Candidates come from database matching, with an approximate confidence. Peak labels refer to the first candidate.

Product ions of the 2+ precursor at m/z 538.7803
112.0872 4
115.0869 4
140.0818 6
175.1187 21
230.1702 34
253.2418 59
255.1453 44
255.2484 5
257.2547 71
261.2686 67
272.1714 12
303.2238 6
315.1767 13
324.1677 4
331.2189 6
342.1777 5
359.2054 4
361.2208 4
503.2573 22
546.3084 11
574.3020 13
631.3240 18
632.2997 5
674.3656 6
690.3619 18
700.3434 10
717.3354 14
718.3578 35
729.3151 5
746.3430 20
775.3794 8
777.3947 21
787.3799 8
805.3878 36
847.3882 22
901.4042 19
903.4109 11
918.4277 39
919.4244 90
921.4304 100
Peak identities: 175.1187 = y1+ +R, 272.1714 = y2+ +P, 359.2054 = y3+ +S, 503.2573 = y5+ +GS, 632.2997 = y6+ +E, 746.3430 = y7+ +N, 331.2189 = b1+ +(tmt)-T, 574.3020 = b3+ +NE, 631.3240 = b4+ +G, 718.3578 = b5+ +S, 805.3878 = b6+ +S, 255.1453 = y2-NH3+, 342.1777 = y3-NH3+, 729.3151 = y7-NH3+, 700.3434 = b5-H2O+, 787.3799 = b6-H2O+, 303.2238 = a1+, 546.3084 = a3+, 690.3619 = a5+, 777.3947 = a6+, 112.0872 = imm R-NH3, 230.1702 = cleaved tag
Potential peptides:
* (tmt)-TNEGSSPR [99%]
Molecular formula: C40[13C]4H74N13[15N]O17; Theoretical neutral mass: 1075.5461 Da; Intensity explained: 40%; Bonds covered: 7 of 7; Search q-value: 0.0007; Organism: Mytilus galloprovincialis; Neutral mass: 1075.546 Da; Order not shown by the fragments: none

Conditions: The sample is from Mytilus galloprovincialis. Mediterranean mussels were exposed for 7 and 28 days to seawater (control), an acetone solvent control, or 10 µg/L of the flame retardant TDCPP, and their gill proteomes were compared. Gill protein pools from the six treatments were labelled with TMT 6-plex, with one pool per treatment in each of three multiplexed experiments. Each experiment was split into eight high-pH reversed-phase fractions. Conditions of this sample: run type: fraction series; material: gills; mixed conditions: control, solvent control (acetone) and TDCPP 10 µg/L at 7 and 28 days; extract: high pH reversed-phase peptide fraction; fraction: fraction 1. Digestion of the proteins employed trypsin. Recorded on LTQ Orbitrap Elite.